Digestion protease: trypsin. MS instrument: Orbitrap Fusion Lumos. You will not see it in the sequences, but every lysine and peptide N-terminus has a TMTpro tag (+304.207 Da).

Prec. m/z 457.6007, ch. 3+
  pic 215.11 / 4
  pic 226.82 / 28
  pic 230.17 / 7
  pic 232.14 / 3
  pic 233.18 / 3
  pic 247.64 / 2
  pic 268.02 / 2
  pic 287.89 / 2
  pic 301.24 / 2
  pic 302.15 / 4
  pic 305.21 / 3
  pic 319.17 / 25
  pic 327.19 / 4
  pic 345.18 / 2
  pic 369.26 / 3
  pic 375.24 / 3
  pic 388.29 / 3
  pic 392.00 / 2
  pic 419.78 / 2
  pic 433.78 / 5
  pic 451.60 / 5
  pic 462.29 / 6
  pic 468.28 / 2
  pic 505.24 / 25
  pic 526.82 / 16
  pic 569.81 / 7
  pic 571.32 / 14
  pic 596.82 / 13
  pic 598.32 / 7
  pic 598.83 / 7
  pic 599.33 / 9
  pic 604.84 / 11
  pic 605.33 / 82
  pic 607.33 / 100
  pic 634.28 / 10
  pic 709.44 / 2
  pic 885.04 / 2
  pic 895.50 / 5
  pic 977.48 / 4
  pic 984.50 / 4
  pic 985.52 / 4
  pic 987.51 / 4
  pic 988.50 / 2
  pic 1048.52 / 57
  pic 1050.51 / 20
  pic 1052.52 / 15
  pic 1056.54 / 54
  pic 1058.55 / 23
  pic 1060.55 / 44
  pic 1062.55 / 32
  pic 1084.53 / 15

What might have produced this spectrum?
KEGESGR (prob. 99%)

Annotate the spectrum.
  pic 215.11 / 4 y2-NH3+
  pic 226.82 / 28 ?
  pic 230.17 / 7 ?
  pic 232.14 / 3 y2+
  pic 233.18 / 3 ?
  pic 247.64 / 2 ?
  pic 268.02 / 2 ?
  pic 287.89 / 2 ?
  pic 301.24 / 2 ?
  pic 302.15 / 4 y3-NH3+
  pic 305.21 / 3 cleaved tag
  pic 319.17 / 25 y3+
  pic 327.19 / 4 ?
  pic 345.18 / 2 ?
  pic 369.26 / 3 b1++
  pic 375.24 / 3 ?
  pic 388.29 / 3 ?
  pic 392.00 / 2 ?
  pic 419.78 / 2 ?
  pic 433.78 / 5 b2++
  pic 451.60 / 5 p-H2O+++
  pic 462.29 / 6 b3++
  pic 468.28 / 2 ?
  pic 505.24 / 25 y5+
  pic 526.82 / 16 b4++
  pic 569.81 / 7 ?
  pic 571.32 / 14 ?
  pic 596.82 / 13 ?
  pic 598.32 / 7 ?
  pic 598.83 / 7 ?
  pic 599.33 / 9 ?
  pic 604.84 / 11 ?
  pic 605.33 / 82 ?
  pic 607.33 / 100 ?
  pic 634.28 / 10 y6+
  pic 709.44 / 2 ?
  pic 885.04 / 2 ?
  pic 895.50 / 5 ?
  pic 977.48 / 4 ?
  pic 984.50 / 4 ?
  pic 985.52 / 4 ?
  pic 987.51 / 4 ?
  pic 988.50 / 2 ?
  pic 1048.52 / 57 ?
  pic 1050.51 / 20 ?
  pic 1052.52 / 15 ?
  pic 1056.54 / 54 ?
  pic 1058.55 / 23 ?
  pic 1060.55 / 44 ?
  pic 1062.55 / 32 ?
  pic 1084.53 / 15 ?

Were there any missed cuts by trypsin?
The sequence shows 1: after K1.

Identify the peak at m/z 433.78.
For m/z 433.78, the assignment is b2++: the first 2 residues (KE), charge 2+.

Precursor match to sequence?
With a calculated m/z of 457.6010, the error comes to -0.6 ppm.

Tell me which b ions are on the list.
b1, b2, b3 and b4.